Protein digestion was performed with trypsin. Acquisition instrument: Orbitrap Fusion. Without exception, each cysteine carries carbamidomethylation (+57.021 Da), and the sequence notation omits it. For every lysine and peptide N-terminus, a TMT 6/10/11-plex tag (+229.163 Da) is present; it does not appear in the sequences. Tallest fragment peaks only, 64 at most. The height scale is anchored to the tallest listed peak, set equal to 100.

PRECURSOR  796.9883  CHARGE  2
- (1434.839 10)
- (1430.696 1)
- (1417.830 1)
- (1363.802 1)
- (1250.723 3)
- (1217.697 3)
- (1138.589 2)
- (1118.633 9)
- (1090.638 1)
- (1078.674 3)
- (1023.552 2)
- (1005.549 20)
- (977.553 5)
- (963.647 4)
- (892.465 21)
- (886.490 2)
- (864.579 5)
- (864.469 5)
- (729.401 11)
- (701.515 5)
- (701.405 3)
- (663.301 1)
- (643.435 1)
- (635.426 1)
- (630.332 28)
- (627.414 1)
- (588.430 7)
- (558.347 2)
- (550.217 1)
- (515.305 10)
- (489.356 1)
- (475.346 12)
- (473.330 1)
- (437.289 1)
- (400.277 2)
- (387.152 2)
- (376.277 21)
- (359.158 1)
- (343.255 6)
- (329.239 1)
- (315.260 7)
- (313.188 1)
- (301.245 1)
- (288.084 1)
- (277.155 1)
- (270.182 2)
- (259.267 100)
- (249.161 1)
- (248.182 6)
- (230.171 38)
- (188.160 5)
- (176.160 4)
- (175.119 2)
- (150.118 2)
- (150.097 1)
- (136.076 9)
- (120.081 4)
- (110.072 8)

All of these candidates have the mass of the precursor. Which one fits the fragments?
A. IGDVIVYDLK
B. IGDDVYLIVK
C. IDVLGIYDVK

Candidate B: IGDDVYLIVK.

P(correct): 0.99
Ions assigned: intact tag 230.171, b_4 630.332, b_6 892.465, y_1 376.277, b_7 1005.549, y_2 475.346, b_5 729.401, b_3 515.305, b_8 1118.633, imm Y 136.076, y_3 588.430, a_1 315.260, b_1 343.255, a_6 864.469, y_4 701.515, a_7 977.553, y_5 864.579, y_6 963.647, y_9 1250.723, b_9 1217.697, a_5 701.405, y_7 1078.674, b_2 400.277, int. GDDV 387.152, int. YL 277.155, a_8 1090.638, int. YL-CO 249.161, int. GDD 288.084